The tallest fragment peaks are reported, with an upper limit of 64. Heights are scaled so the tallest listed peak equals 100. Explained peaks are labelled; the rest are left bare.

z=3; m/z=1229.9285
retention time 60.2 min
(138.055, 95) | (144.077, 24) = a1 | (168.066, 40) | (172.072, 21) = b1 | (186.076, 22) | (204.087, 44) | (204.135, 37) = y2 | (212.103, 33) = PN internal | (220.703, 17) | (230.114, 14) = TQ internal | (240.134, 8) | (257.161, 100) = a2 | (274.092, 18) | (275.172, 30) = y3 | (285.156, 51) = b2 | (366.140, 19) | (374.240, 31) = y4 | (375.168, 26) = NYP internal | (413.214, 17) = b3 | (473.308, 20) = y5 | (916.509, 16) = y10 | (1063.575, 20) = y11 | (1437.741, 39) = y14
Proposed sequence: (cam)-NIQFNYPHTSVTDVTQNSFPNYFGGSEIVVAGK
Confidence: tentative, 40%
Also possible: none of these - tentative, 60%
Measured neutral mass: 3686.764 Da

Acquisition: Sample from Equus caballus. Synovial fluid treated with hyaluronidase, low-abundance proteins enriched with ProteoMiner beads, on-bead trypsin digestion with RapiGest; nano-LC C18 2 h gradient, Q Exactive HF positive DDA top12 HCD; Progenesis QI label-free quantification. Sample details: material: synovial fluid; health: osteochondrosis; extract: ProteoMiner low-abundance protein enrichment, on-bead tryptic digest. enzyme=trypsin.